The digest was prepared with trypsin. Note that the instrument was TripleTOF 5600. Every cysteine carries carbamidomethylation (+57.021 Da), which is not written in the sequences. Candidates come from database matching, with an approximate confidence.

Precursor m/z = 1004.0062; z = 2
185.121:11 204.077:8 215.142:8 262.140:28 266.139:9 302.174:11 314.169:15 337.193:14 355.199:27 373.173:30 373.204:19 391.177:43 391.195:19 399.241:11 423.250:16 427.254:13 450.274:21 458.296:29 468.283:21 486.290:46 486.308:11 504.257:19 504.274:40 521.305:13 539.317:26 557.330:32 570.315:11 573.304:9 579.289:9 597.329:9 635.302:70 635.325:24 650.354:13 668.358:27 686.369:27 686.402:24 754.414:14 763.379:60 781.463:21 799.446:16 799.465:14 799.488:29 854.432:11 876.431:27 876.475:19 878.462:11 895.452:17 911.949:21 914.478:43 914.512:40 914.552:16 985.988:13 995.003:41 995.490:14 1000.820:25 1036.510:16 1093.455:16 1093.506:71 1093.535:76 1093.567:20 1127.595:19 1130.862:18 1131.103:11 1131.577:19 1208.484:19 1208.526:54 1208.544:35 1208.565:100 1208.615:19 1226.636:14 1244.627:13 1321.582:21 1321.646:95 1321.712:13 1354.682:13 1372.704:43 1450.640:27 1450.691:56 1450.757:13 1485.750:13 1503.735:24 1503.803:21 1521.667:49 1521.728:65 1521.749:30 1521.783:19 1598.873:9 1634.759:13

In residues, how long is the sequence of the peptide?
Its length is 18 residues.

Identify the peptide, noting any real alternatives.
LASTLAELDGCLQMLEDK
Chance of being right: 99%

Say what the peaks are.
ion	m/z
y2+	262.140
internal-LAE	314.169
b4-H2O+	355.199
y3-H2O+	373.173
b4+	373.204
y3+	391.177
internal-LAEL	427.254
a5+	458.296
b5-H2O+	468.283
b5+	486.290
y4+	504.274
b6-H2O+	539.317
b6+	557.330
y5+	635.302
b7-H2O+	668.358
b7+	686.369
y6+	763.379
b8+	799.465
y16++	911.949
b9+	914.478
precursor-H2O++	995.003
precursor-NH3++	995.490
y9+	1093.506
y10+	1208.526
b12+	1244.627
b13-H2O+	1354.682
b13+	1372.704
y12+	1450.640
b14+	1503.735
y13+	1521.667
y14+	1634.759

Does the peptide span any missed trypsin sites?
No.